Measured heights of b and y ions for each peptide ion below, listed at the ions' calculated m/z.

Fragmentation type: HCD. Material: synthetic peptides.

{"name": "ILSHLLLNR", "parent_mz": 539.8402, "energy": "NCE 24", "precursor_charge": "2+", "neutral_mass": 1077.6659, "ms2": [
  {"mz": 175.12, "intensity": 6.8, "ion": "y1"},
  {"mz": 227.18, "intensity": 18.7, "ion": "b2"},
  {"mz": 289.16, "intensity": 4.9, "ion": "y2"},
  {"mz": 314.21, "intensity": 2.2, "ion": "b3"},
  {"mz": 383.24, "intensity": 33.5, "ion": "y6^2+"},
  {"mz": 402.25, "intensity": 13.2, "ion": "y3"},
  {"mz": 426.76, "intensity": 100.0, "ion": "y7^2+"},
  {"mz": 451.27, "intensity": 11.3, "ion": "b4"},
  {"mz": 483.30, "intensity": 30.8, "ion": "y8^2+"},
  {"mz": 515.33, "intensity": 30.4, "ion": "y4"},
  {"mz": 564.35, "intensity": 13.0, "ion": "b5"},
  {"mz": 628.41, "intensity": 28.6, "ion": "y5"},
  {"mz": 677.43, "intensity": 7.6, "ion": "b6"},
  {"mz": 765.47, "intensity": 10.2, "ion": "y6"},
  {"mz": 852.51, "intensity": 57.4, "ion": "y7"},
  {"mz": 965.59, "intensity": 1.7, "ion": "y8"}
]}

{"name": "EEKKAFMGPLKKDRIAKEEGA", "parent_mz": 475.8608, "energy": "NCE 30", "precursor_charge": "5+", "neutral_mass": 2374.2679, "ms2": [
  {"mz": 147.08, "intensity": 27.7, "ion": "y2"},
  {"mz": 259.09, "intensity": 5.2, "ion": "b2"},
  {"mz": 293.66, "intensity": 4.5, "ion": "b5^2+"},
  {"mz": 367.20, "intensity": 10.5, "ion": "b6^2+"},
  {"mz": 372.87, "intensity": 9.0, "ion": "y10^3+"},
  {"mz": 415.57, "intensity": 6.8, "ion": "y11^3+"},
  {"mz": 437.24, "intensity": 14.8, "ion": "y8^2+"},
  {"mz": 463.26, "intensity": 54.2, "ion": "b12^3+"},
  {"mz": 485.62, "intensity": 12.4, "ion": "y13^3+"},
  {"mz": 494.76, "intensity": 28.4, "ion": "y9^2+"},
  {"mz": 504.62, "intensity": 50.3, "ion": "y14^3+"},
  {"mz": 548.30, "intensity": 71.3, "ion": "y15^3+"},
  {"mz": 558.80, "intensity": 100.0, "ion": "y10^2+"},
  {"mz": 597.33, "intensity": 33.7, "ion": "y16^3+"},
  {"mz": 621.00, "intensity": 13.4, "ion": "y17^3+"},
  {"mz": 622.85, "intensity": 43.4, "ion": "y11^2+"},
  {"mz": 679.39, "intensity": 10.6, "ion": "y12^2+"},
  {"mz": 756.43, "intensity": 18.9, "ion": "y14^2+"}
]}

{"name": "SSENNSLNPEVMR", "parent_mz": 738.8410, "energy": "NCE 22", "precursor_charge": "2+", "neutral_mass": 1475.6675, "ms2": [
  {"mz": 175.07, "intensity": 2.8, "ion": "b2"},
  {"mz": 175.12, "intensity": 7.6, "ion": "y1"},
  {"mz": 304.11, "intensity": 3.4, "ion": "b3"},
  {"mz": 306.16, "intensity": 21.4, "ion": "y2"},
  {"mz": 405.23, "intensity": 8.5, "ion": "y3"},
  {"mz": 418.16, "intensity": 6.3, "ion": "b4"},
  {"mz": 530.27, "intensity": 0.5, "ion": "y9^2+"},
  {"mz": 532.20, "intensity": 11.0, "ion": "b5"},
  {"mz": 534.27, "intensity": 2.6, "ion": "y4"},
  {"mz": 587.29, "intensity": 6.8, "ion": "y10^2+"},
  {"mz": 619.23, "intensity": 8.4, "ion": "b6"},
  {"mz": 631.32, "intensity": 100.0, "ion": "y5"},
  {"mz": 651.81, "intensity": 12.2, "ion": "y11^2+"},
  {"mz": 695.33, "intensity": 3.1, "ion": "y12^2+"},
  {"mz": 732.32, "intensity": 8.1, "ion": "b7"},
  {"mz": 745.37, "intensity": 60.4, "ion": "y6"},
  {"mz": 846.36, "intensity": 16.3, "ion": "b8"},
  {"mz": 858.45, "intensity": 29.9, "ion": "y7"},
  {"mz": 943.41, "intensity": 0.5, "ion": "b9"},
  {"mz": 945.48, "intensity": 25.0, "ion": "y8"},
  {"mz": 1059.53, "intensity": 13.2, "ion": "y9"},
  {"mz": 1072.45, "intensity": 1.7, "ion": "b10"},
  {"mz": 1171.52, "intensity": 5.0, "ion": "b11"},
  {"mz": 1173.57, "intensity": 9.9, "ion": "y10"},
  {"mz": 1302.56, "intensity": 3.3, "ion": "b12"}
]}